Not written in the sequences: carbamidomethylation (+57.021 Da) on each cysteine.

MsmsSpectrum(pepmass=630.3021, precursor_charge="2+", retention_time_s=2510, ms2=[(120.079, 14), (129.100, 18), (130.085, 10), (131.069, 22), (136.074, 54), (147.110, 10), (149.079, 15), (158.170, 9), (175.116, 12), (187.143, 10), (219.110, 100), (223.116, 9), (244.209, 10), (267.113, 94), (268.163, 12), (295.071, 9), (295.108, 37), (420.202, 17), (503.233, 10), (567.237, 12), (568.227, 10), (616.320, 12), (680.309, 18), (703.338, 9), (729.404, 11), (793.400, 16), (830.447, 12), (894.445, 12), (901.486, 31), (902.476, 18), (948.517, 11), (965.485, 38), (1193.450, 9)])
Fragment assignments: 147.110 -> y_1 +K; 420.202 -> y_4 +DSA; 567.237 -> y_5 +M(ox); 793.400 -> y_7 +II; 894.445 -> y_8 +T; 965.485 -> y_9 +A; 295.108 -> b_2 +YM; 129.100 -> y_1-H2O; 130.085 -> y_1-NH3; 616.320 -> y_6-CH4SO; 729.404 -> y_7-CH4SO; 830.447 -> y_8-CH4SO; 901.486 -> y_9-CH4SO; 267.113 -> a_2; 136.074 -> immonium Y
Matches:
#1 YMATIIM(ox)DSAK: 0.99
Molecular formula: C54H90N12O18S2
Calculated mass: 1258.5937 Da
Precursor error: -3.3 ppm
Explained intensity: 56%
Observed mass: 1258.590 Da
Order not shown by the fragments: Y1-M2, D8-A10

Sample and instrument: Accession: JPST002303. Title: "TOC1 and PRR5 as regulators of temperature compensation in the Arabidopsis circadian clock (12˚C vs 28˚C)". The sample comes from Arabidopsis thaliana. Proteolytic enzyme: trypsin. How were the spectra acquired? On Orbitrap Exploris 480, using HCD.